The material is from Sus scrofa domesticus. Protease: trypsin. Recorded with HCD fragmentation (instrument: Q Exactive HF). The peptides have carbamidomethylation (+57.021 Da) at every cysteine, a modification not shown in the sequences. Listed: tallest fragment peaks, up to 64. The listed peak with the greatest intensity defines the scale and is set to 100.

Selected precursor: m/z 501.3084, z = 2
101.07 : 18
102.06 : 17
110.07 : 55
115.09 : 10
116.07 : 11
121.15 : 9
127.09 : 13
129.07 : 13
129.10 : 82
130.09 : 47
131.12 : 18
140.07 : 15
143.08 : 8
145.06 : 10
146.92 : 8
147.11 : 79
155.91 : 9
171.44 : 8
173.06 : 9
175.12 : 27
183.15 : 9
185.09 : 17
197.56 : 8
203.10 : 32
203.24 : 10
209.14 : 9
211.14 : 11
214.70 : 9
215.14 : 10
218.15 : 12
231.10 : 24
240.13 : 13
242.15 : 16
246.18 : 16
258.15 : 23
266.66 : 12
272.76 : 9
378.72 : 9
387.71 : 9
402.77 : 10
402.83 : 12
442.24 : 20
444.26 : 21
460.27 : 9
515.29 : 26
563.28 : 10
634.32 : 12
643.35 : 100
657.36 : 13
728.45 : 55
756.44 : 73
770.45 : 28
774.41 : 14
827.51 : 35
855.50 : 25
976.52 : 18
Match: [Carbamyl]-TIRQTIVK (favoured); or RSTVAQLVK (outside chance)
The evidence is split between these peptides.
Marked peaks for the leading candidate:
643.35	b5
129.10	y1-H2O
147.11	y1
756.44	b6
728.45	a6
130.09	y1-NH3
827.51	a7
855.50	b7
258.15	b2
101.07	Imm-Q
246.18	y2
240.13	b2-H2O
145.06	b1
378.72	b6 2+